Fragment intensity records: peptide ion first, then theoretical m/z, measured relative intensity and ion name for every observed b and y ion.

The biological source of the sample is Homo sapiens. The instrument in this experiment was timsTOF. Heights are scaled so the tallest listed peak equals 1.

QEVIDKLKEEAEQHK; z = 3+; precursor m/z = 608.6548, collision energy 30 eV
<peaks>
	357.177/0.48 b3+
	412.230/0.92 y3+
	470.261/0.26 b4+
	499.749/0.86 y8++
	541.273/0.55 y4+
	542.306/0.88 b9++
	606.827/0.92 b10++
	612.310/0.46 y5+
	620.338/0.79 y10++
	677.852/0.40 y11++
	734.394/0.35 y12++
	741.353/0.88 y6+
	783.928/1.00 y13++
	826.467/0.69 b7+
	848.449/0.63 y14++
	998.490/0.22 y8+
</peaks>

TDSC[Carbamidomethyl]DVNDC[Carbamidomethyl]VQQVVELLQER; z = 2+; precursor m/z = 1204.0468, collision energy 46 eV
<peaks>
	304.162/0.46 y2+
	432.220/0.39 y3+
	545.304/0.94 y4+
	579.172/0.26 b5+
	658.388/1.00 y5+
	678.240/0.51 b6+
	787.431/0.48 y6+
	792.283/0.39 b7+
	886.499/0.48 y7+
	907.310/0.26 b8+
	985.568/0.19 y8+
	1113.626/0.37 y9+
	1166.409/0.28 b10+
	1241.685/0.35 y10+
	1294.467/0.24 b11+
	1500.784/0.23 y12+
	1521.594/0.24 b13+
	1620.663/0.72 b14+
</peaks>

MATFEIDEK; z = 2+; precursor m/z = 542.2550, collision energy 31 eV
<peaks>
	276.155/0.12 y2+
	304.133/0.16 b3+
	391.182/0.39 y3+
	451.201/0.22 b4+
	504.266/0.44 y4+
	580.244/0.11 b5+
	633.309/0.34 y5+
	693.328/0.15 b6+
	780.377/1.00 y6+
	808.355/0.10 b7+
	881.425/0.67 y7+
	952.462/0.32 y8+
</peaks>

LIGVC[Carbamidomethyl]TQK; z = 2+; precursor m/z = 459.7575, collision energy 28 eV
<peaks>
	275.171/0.15 y2+
	284.197/0.19 b3+
	376.219/0.21 y3+
	536.250/0.29 y4+
	543.296/0.16 b5+
	635.318/0.19 y5+
	644.344/0.12 b6+
	692.340/1.00 y6+
	805.424/0.14 y7+
</peaks>

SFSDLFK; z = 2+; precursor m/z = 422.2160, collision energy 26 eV
<peaks>
	294.181/0.32 y2+
	407.265/0.37 y3+
	522.292/0.41 y4+
	609.324/1.00 y5+
	756.393/0.29 y6+
</peaks>

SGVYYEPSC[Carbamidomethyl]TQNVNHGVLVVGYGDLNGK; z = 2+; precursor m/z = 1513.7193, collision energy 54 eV
<peaks>
	603.310/0.43 y6+
	823.394/0.30 y8+
	922.463/0.42 y9+
	1021.531/0.54 y10+
	1134.615/1.00 y11+
	1290.705/0.23 y13+
</peaks>

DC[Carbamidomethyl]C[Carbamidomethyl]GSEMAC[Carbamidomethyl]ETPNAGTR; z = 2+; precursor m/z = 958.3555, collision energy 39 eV
<peaks>
	333.188/0.85 y3+
	518.268/0.73 y5+
	615.321/0.52 y6+
	716.369/0.57 y7+
	840.232/0.45 b7+
	911.269/0.83 b8+
	1005.442/0.55 y9+
	1076.479/0.45 y10+
	1200.342/0.72 b10+
	1207.519/0.52 y11+
	1336.562/1.00 y12+
	1480.615/0.44 y14+
</peaks>

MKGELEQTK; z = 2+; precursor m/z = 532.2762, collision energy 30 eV
<peaks>
	260.143/0.10 b2+
	376.219/0.12 y3+
	446.207/0.16 b4+
	505.262/0.35 y4+
	618.346/0.29 y5+
	747.388/0.16 y6+
	804.410/1.00 y7+
	816.392/0.21 b7+
	917.440/0.16 b8+
	932.505/0.36 y8+
</peaks>

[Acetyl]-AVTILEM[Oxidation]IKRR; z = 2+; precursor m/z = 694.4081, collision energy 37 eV
<peaks>
	314.171/0.70 b3+
	427.255/1.00 b4+
	540.339/0.26 b5+
	816.417/0.23 b7+
	848.477/0.65 y6+
	961.561/0.53 y7+
	1074.645/0.31 y8+
</peaks>

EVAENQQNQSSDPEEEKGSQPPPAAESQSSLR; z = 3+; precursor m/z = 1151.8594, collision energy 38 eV
<peaks>
	300.155/0.83 b3+
	462.267/0.99 y4+
	571.794/0.75 y11++
	620.320/0.88 y12++
	684.349/0.65 y13++
	806.400/0.78 y7+
	884.945/0.67 y17++
	949.466/1.00 y18++
	1041.460/0.53 b9+
	1043.943/1.00 b19++
	1062.514/0.36 y20++
	1107.973/0.92 b20++
	1128.492/0.29 b10+
	1142.580/0.64 y11+
	1207.059/0.87 y23++
	1239.633/0.21 y12+
	1330.551/0.42 b12+
	1583.688/0.63 b30++
</peaks>

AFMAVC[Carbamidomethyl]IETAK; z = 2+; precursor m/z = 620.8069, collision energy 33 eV
<peaks>
	219.113/0.60 b2+
	319.198/0.50 y3+
	350.153/0.48 b3+
	421.190/0.32 b4+
	448.240/0.48 y4+
	520.259/0.52 b5+
	561.324/0.30 y5+
	721.355/0.58 y6+
	793.374/0.33 b7+
	820.423/0.43 y7+
	891.460/1.00 y8+
	1022.501/0.71 y9+
	1169.569/0.29 y10+
</peaks>

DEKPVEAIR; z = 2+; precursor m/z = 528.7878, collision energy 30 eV
<peaks>
	245.077/0.07 b2+
	288.203/0.08 y2+
	359.240/0.10 y3+
	488.283/0.06 y4+
	569.293/0.07 b5+
	587.351/0.04 y5+
	684.404/1.00 y6+
	698.336/0.08 b6+
	769.373/0.03 b7+
	812.499/0.10 y7+
	882.457/0.02 b8+
</peaks>

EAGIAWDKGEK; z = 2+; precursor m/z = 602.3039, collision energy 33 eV
<peaks>
	333.177/0.70 y3+
	461.272/0.73 y4+
	576.299/0.53 y5+
	743.336/0.82 b7+
	762.378/0.69 y6+
	833.415/0.48 y7+
	1003.521/1.00 y9+
	1057.495/0.34 b10+
	1074.558/0.38 y10+
</peaks>